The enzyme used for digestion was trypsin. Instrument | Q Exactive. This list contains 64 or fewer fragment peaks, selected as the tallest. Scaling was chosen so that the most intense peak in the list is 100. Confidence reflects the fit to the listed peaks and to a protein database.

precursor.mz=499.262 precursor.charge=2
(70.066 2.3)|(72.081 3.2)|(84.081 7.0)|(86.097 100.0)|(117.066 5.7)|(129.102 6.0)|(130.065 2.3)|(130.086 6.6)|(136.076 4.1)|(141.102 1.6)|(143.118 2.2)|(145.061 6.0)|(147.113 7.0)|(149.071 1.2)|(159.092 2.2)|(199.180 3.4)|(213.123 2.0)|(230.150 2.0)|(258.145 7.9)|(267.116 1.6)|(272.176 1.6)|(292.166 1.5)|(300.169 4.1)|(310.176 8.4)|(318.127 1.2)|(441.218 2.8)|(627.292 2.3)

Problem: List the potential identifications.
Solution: SGILWMYK
Chance of being right: 99%

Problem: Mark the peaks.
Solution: y1 (147.113) | y2 (310.176) | y3 (441.218) | y4 (627.292) | b2 (145.061) | b3 (258.145) | y1-H2O (129.102) | y1-NH3 (130.086) | y2-H2O (292.166) | a2 (117.066) | a3 (230.150) | internal-LW-CO (272.176) | internal-LW (300.169) | internal-WM (318.127) | imm(K-NH3) (84.081) | imm(L/I) (86.097) | imm(Y) (136.076) | imm(W) (159.092)